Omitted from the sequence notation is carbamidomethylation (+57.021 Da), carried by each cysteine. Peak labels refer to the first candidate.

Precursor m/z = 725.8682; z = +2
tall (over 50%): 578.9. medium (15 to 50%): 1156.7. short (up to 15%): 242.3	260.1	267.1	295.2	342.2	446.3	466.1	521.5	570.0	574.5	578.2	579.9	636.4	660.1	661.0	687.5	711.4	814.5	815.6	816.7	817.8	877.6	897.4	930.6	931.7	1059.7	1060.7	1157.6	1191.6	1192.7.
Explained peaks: no ion series assigned
Rank 1: unassigned
Precursor neutral mass: 1449.722 Da

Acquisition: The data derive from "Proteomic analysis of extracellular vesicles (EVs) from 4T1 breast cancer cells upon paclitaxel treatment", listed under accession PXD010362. The sample material stems from Mus musculus. The sample: strain: 4T1; material: extracellular vesicles; treatment: vehicle (cremophor); time: 72 h; medium: EV-depleted medium with 5% FBS. The mass spectrometer used for acquisition was LTQ Orbitrap Elite. Low-resolution MS/MS; allow 0.5 m/z on fragment masses.